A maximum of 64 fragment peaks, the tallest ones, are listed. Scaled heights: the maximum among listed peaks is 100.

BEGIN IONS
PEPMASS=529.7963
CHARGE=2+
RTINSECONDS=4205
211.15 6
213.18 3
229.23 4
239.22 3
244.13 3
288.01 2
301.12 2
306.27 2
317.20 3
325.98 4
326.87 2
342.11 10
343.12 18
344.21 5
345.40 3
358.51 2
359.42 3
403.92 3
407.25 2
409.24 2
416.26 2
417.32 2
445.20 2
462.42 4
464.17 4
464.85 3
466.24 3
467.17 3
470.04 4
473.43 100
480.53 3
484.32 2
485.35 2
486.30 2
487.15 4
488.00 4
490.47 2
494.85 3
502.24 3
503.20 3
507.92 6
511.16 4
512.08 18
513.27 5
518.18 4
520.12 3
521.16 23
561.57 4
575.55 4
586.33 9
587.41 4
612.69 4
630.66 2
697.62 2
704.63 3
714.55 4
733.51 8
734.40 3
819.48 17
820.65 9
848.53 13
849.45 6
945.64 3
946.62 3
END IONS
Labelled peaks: 473.43 = y4 | 521.16 = parent-H2O 2+ | 848.53 = y7 | 586.33 = b5 or y5 | 733.51 = y6 | 211.15 = b2 | 849.45 = y7 13C | 714.55 = b6 | 945.64 = y8 | 734.40 = y6 13C | 244.13 = y2 | 946.62 = y8 13C
Possible sequences: {"LPDFLQTPK": "secure, 99%"}
PTMs: none | Share of listed intensity explained: 45% | Protein match: RecQ-like DNA helicase BLM (BLM, P54132) | Neutral mass: 1057.578 Da | Residues whose order the peaks leave open: F4-L5, P8-K9

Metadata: The specimen is from Homo sapiens. Enzymatic digestion was performed using trypsin. Setup: LTQ Orbitrap Velos, CID. Fragment m/z values are accurate only to about 0.5.